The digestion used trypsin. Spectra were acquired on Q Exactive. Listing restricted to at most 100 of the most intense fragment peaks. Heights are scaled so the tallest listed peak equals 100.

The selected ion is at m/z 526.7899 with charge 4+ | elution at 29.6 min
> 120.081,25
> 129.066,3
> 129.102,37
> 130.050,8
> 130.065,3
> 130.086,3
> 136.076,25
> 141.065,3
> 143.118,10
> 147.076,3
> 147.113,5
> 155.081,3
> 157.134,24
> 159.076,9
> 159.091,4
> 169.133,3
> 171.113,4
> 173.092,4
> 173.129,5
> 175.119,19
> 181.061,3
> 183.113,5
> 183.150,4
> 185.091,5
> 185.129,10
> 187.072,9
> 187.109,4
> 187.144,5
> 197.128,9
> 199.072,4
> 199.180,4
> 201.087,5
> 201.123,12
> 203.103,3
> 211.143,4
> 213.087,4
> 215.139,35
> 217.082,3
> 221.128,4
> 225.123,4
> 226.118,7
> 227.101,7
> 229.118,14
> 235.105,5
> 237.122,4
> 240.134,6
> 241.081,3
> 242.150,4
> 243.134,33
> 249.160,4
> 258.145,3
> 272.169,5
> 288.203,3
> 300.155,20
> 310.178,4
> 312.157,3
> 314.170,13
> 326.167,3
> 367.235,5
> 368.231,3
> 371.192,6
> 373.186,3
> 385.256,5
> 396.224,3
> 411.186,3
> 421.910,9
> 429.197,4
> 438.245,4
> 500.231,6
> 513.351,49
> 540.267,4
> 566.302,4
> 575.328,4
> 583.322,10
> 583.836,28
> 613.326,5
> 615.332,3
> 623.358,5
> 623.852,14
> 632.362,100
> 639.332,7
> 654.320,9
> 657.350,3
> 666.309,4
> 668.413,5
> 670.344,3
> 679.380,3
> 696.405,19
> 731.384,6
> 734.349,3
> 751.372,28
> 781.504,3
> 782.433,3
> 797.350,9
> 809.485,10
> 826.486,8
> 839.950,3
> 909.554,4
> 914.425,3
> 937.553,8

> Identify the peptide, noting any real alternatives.
LEAIDAIDPPSRPTDKPLR, 99%

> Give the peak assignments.
y11^2 at 632.362, y4 at 513.351, a2 at 215.139, b2 at 243.134, y10^2 at 583.836, internal-AID at 300.155, y1 at 175.119, y11-17^2 at 623.852, b3 at 314.170, internal-PSRPTD at 654.320, y11^3 at 421.910, y7 at 826.486, internal-AIDA at 371.192, y11-18^2 at 623.358, y3 at 385.256, internal-PPSR at 438.245, b2-18 at 225.123, y10-17^2 at 575.328, internal-EAID at 429.197, y3-17 at 368.231, y2 at 288.203

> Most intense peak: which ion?
m/z 632.362 corresponds to y11^2, i.e. the last 11 residues (PPSRPTDKPLR), charge 2+.

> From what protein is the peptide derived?
Elongation factor 1-alpha (AA0117_g7114, A0A177DU31, Alternaria alternata), residues 226 to 244 (shared; other genes: 11).